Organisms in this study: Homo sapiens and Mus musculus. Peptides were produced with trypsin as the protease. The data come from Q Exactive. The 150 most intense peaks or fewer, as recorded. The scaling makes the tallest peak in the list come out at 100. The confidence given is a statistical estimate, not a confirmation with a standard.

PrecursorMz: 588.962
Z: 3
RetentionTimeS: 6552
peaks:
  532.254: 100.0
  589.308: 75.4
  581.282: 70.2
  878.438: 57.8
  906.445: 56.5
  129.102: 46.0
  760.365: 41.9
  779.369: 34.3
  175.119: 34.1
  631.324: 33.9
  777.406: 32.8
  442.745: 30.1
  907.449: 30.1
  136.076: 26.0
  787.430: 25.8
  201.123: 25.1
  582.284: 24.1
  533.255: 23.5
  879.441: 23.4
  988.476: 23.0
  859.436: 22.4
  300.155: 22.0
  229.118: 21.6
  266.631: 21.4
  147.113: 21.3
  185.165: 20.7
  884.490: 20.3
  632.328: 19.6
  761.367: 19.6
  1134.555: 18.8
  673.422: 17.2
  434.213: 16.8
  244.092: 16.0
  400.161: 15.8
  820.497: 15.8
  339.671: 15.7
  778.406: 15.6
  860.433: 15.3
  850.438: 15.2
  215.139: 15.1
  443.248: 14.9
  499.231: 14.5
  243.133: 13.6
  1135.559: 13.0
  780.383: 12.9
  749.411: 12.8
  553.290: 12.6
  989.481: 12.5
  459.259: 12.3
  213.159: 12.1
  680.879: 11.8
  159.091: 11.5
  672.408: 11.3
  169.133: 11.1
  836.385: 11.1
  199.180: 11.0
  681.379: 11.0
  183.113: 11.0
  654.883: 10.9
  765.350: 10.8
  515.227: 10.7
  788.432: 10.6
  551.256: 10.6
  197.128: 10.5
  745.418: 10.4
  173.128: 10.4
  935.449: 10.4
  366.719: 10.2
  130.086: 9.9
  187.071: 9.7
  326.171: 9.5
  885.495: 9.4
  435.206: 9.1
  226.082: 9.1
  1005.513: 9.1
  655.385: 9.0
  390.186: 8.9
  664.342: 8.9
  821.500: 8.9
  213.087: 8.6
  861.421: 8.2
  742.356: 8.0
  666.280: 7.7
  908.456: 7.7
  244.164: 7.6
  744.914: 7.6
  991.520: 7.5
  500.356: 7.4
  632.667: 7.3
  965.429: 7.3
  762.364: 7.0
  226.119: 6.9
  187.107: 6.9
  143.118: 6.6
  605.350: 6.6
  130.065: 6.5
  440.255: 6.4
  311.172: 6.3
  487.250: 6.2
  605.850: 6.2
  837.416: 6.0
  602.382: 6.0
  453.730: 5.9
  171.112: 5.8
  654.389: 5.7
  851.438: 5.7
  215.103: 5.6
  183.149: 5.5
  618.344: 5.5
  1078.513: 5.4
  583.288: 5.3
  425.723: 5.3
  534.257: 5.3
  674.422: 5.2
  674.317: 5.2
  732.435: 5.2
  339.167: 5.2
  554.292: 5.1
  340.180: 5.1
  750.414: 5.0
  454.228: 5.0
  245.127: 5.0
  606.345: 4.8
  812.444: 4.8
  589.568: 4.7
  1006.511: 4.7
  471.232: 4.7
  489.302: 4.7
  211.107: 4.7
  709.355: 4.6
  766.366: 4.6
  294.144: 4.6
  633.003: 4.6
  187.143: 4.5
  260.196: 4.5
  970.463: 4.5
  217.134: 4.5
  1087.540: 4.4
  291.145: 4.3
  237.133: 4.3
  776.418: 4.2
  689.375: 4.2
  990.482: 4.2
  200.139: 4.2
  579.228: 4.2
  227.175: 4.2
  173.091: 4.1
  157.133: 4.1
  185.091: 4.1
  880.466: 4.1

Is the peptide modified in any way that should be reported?
None.

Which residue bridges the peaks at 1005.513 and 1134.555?
Observed 129.042, residue mass 129.043, matched to glutamate (E).

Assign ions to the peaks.
136.08  imm(Y)
175.12  y1+
266.63  y4++
291.15  b4++
326.17  internal-PVE
339.67  b5++
434.21  b3+
435.21  y3+
453.73  b7++
454.23  b7++ 13C
515.23  y4-NH3+
532.25  y4+
533.26  y4+ 13C
534.26  y4+ 13C2
553.29  a4+
554.29  a4+ 13C
581.28  b4+
582.28  b4+ 13C
583.29  b4+ 13C2
631.32  y5+
632.33  y5+ 13C
742.36  y6-H2O+
749.41  a6+
750.41  a6+ 13C
760.37  y6+
761.37  y6+ 13C
762.36  y6+ 13C2
777.41  b6+
778.41  b6+ 13C
859.44  y7+
860.43  y7+ 13C
906.45  b7+
907.45  b7+ 13C
908.46  b7+ 13C2
970.46  y8-H2O+
988.48  y8+
989.48  y8+ 13C
990.48  y8+ 13C2
1005.51  b8+
1006.51  b8+ 13C
1087.54  y9+
1134.56  b9+
1135.56  b9+ 13C

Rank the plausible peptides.
1) RYNFPVEVEVPMER: near certain, 99%

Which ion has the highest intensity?
m/z 532.254 is identified as y4+, representing the last 4 residues (PMER), charge 1+.

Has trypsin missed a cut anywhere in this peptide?
Missed cleavages: 1; C-terminal to R1.